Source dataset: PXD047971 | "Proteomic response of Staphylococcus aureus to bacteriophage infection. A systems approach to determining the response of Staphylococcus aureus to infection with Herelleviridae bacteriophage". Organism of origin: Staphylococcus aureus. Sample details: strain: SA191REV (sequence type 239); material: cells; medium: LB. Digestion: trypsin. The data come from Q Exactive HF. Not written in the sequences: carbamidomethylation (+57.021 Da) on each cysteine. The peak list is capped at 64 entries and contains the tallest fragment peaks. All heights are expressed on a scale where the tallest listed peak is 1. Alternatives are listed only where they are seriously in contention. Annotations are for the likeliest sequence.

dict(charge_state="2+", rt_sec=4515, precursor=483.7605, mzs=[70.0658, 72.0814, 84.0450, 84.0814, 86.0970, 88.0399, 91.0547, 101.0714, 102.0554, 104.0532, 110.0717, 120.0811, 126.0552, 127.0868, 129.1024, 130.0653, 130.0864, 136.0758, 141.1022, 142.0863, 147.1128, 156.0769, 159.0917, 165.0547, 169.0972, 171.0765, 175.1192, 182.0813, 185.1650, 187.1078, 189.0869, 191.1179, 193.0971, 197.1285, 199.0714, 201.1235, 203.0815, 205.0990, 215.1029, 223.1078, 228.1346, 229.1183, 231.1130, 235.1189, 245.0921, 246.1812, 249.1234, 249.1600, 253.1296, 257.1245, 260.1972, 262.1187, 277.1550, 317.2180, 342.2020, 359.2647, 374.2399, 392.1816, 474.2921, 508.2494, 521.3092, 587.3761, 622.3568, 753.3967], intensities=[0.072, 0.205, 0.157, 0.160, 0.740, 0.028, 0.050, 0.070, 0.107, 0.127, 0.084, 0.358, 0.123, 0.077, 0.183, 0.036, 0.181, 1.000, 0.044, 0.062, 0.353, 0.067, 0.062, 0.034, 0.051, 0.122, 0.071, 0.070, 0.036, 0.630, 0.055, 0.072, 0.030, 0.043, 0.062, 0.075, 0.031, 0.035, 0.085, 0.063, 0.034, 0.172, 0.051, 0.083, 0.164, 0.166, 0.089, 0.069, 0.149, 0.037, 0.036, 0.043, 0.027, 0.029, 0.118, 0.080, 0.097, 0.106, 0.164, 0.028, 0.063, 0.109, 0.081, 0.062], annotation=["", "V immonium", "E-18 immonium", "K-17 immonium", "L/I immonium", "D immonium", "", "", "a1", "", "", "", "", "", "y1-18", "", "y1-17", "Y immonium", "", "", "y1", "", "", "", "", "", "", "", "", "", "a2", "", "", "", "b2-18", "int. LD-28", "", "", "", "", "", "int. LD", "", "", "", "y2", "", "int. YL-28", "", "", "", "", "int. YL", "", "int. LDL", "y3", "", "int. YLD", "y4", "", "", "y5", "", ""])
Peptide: ESYLDLVK (99%)
Elemental formula: C44H71N9O15
Error: -0.5 ppm
Explained intensity: 54%
Bonds covered: 5 of 7
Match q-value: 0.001
Source protein: tRNA-2-methylthio-N(6)-dimethylallyladenosine synthase (miaB, Q99UI1)
Protein positions: 348-355
Precursor neutral mass: 965.506 Da
Residues whose order the peaks leave open: E1-Y3